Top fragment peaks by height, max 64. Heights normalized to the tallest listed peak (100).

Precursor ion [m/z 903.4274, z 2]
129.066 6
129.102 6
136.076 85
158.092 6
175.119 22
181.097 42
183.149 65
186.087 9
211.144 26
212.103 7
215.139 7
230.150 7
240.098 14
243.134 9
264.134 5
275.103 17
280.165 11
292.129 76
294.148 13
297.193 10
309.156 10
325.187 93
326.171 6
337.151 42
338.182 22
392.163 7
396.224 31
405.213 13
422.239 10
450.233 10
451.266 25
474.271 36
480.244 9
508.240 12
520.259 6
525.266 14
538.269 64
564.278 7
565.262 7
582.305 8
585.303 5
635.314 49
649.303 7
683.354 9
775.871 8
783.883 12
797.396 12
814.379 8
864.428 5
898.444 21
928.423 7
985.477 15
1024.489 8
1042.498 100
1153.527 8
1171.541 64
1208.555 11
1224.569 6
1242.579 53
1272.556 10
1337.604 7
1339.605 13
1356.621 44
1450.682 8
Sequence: [Gln->pyro-Glu]-QQPLNAEGSTNTMLYR - 0.99
PTMs: cyclisation to pyroglutamate on the N-terminus
Intensity explained: 67%
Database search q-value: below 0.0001
Measured neutral mass: 1804.840 Da
Residues the ladder does not order: Q1-Q2
Fragment ions: 136.076 -> imm(Y), 158.092 -> y1-NH3, 175.119 -> y1, 183.149 -> int(PL-CO), 186.087 -> int(NA), 211.144 -> int(PL), 212.103 -> a2, 240.098 -> b2, 309.156 -> a3, 325.187 -> int(PLN), 337.151 -> b3, 338.182 -> y2, 396.224 -> int(PLNA), 422.239 -> a4, 450.233 -> b4, 451.266 -> y3, 525.266 -> int(PLNAE), 564.278 -> b5, 582.305 -> y4, 635.314 -> b6, 683.354 -> y5, 783.883 -> y14^2, 797.396 -> y6, 898.444 -> y7, 985.477 -> y8, 1024.489 -> y9-H2O, 1042.498 -> y9, 1153.527 -> y10-H2O, 1171.541 -> y10, 1242.579 -> y11, 1339.605 -> y12-NH3, 1356.621 -> y12
Probable co-eluting peptide: YQLESQENFEPFM[Oxidation]K, charge 2, m/z 903.40; its peaks: 292.129 -> b2, 294.148 -> y2, 405.213 -> b3, 538.269 -> y4, 814.379 -> y6, 928.423 -> y7, 1272.556 -> y10

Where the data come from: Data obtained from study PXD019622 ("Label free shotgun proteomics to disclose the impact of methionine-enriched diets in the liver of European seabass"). Species of origin: Dicentrarchus labrax. Sample conditions: material: liver; time: 85 days of feeding. The digestion used trypsin. Measured on Q Exactive.